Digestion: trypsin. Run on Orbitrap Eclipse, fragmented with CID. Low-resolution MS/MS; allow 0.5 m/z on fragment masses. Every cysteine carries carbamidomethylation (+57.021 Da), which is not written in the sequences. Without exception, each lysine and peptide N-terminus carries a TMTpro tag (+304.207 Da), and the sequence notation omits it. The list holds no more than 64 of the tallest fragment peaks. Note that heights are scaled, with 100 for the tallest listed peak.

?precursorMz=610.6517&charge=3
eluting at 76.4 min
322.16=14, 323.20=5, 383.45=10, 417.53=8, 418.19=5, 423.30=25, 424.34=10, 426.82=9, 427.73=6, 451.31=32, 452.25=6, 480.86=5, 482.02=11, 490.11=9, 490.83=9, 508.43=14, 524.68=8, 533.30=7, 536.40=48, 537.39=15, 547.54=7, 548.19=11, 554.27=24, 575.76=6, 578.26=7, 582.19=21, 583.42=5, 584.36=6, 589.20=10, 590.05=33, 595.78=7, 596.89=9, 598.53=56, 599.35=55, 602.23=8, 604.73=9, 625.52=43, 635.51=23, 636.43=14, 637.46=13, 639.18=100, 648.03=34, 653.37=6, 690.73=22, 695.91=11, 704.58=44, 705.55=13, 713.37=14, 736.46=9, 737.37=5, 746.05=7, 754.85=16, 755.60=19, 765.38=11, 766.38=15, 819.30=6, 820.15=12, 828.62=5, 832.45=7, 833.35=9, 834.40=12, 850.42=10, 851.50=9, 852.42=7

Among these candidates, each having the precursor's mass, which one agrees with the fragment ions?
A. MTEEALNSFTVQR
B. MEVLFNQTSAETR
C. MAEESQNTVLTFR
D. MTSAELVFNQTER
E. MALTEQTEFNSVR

Candidate C. How many b and y ions match? 3 for A, 1 for B, 11 for C, 2 for D and 4 for E.

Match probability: 99%
Ions assigned:
| m/z | ion |
|---|---|
| 322.16 | y2 |
| 423.30 | y3 |
| 480.86 | y8-H2O²⁺ |
| 490.11 | y8²⁺ |
| 490.83 | b6²⁺ |
| 533.30 | y9²⁺ |
| 536.40 | y4 |
| 537.39 | y4 iso1 |
| 598.53 | b8²⁺ |
| 604.73 | precursor-H2O³⁺ |
| 635.51 | y5 |
| 648.03 | b9²⁺ |
| 704.58 | b10²⁺ |
| 736.46 | y6 |
| 737.37 | y6 iso1 |
| 746.05 | b11-H2O²⁺ |
| 754.85 | b11²⁺ |
| 765.38 | b4 |
| 828.62 | b12²⁺ |